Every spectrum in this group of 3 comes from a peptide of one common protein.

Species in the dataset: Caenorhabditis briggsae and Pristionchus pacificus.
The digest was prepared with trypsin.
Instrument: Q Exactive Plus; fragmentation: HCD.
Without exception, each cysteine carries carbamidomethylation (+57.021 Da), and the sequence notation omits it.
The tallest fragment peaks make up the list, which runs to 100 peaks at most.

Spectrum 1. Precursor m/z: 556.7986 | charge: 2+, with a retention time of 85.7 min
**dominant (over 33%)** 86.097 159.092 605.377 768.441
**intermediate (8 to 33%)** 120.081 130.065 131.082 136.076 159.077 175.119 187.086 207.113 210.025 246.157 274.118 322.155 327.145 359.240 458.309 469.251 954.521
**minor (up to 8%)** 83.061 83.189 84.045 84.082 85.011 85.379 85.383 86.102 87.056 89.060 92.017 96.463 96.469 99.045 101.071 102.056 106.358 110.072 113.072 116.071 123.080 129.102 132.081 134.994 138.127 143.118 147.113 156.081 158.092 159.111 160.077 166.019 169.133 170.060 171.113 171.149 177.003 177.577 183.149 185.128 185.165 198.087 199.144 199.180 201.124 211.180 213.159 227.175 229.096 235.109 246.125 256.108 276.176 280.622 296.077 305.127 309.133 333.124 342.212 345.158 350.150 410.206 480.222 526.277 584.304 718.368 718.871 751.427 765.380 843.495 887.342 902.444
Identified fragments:
mz,ion
175.119,y1
246.157,y2
359.240,y3
458.309,y4
605.377,y5
768.441,y6
954.521,y7
159.077,b2
345.158,b3
158.092,y1-17
342.212,y3-17
469.251,y7-17^2+
327.145,b3-18
131.082,a2
185.128,int(LA)
185.165,int(VL-28)
213.159,int(VL)
246.125,int(SW-28)
256.108,int(SW-18)
274.118,int(SW)
322.155,int(WY-28)
350.150,int(WY)
410.206,int(YFV)
86.097,immonium L/I
120.081,immonium F
136.076,immonium Y
159.092,immonium W
Best hit: ASWYFVLAR, 0.99

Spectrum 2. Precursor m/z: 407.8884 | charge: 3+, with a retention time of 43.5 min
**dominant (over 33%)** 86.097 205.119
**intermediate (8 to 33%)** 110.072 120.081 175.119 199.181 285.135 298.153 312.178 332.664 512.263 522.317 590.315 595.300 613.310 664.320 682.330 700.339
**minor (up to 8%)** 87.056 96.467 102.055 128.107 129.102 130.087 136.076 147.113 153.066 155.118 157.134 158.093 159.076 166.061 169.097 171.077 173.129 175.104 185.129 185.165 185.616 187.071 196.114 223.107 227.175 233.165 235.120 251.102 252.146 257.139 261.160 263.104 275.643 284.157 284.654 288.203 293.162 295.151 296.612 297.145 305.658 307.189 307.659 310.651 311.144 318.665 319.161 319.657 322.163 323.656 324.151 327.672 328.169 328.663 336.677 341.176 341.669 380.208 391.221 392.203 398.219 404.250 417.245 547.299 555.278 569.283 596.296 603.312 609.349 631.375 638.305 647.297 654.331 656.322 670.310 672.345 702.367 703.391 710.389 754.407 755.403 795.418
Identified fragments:
mz,ion
175.119,y1
312.178,y2
205.119,y3^2+
522.317,y4
609.349,y5
710.389,y6
285.135,b2
398.219,b3
512.263,b4
613.310,b5
700.339,b6
158.093,y1-17
295.151,y2-17
391.221,y3-18
392.203,y3-17
380.208,b3-18
595.300,b5-18
298.153,b5-18^2+
682.330,b6-18
341.669,b6-18^2+
795.418,b7-18
257.139,a2
672.345,a6
233.165,int(FL-28)
235.120,int(PH)
261.160,int(FL)
86.097,immonium L/I
87.056,immonium N
110.072,immonium H
120.081,immonium F
Best hit: HFLNTSIPHR, 0.99

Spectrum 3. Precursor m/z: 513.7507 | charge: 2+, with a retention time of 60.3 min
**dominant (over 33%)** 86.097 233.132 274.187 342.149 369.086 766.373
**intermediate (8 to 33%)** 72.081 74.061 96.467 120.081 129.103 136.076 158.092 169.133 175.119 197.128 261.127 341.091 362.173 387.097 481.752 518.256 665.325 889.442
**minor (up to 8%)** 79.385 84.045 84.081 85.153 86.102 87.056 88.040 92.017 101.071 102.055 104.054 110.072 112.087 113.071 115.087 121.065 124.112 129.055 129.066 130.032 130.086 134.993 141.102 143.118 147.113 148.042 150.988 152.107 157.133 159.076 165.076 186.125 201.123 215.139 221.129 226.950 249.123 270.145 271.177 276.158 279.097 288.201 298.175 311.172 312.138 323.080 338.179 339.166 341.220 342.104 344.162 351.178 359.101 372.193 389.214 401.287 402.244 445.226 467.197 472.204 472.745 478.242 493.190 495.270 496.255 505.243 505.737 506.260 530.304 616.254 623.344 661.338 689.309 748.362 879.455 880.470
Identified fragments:
mz,ion
175.119,y1
274.187,y2
389.214,y3
518.256,y4
665.325,y5
766.373,y6
879.455,y7
261.127,b2
362.173,b3
158.092,y1-17
748.362,y6-18
197.128,b2-64
298.175,b3-64
344.162,b3-18
689.309,b6-64
233.132,a2
481.752,precursor-64^2+
215.139,int(IT)
221.129,int(TF-28)
249.123,int(TF)
493.190,int(TFED)
72.081,immonium V
74.061,immonium T
84.045,immonium E-18
86.097,immonium L/I
88.040,immonium D
102.055,immonium E
104.054,immonium M
112.087,immonium R-17
120.081,immonium F
Best hit: M(+15.99)ITFEDVR, 0.99

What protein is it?
Medium-chain specific acyl-CoA dehydrogenase, mitochondrial (WBGene00095428, A0A454XRX1, Pristionchus pacificus).

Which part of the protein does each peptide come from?
HFLNTSIPHR (67-76), ASWYFVLAR (180-188), MITFEDVR (231-238).

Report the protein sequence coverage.
They cover 27 of 397 residues (7%).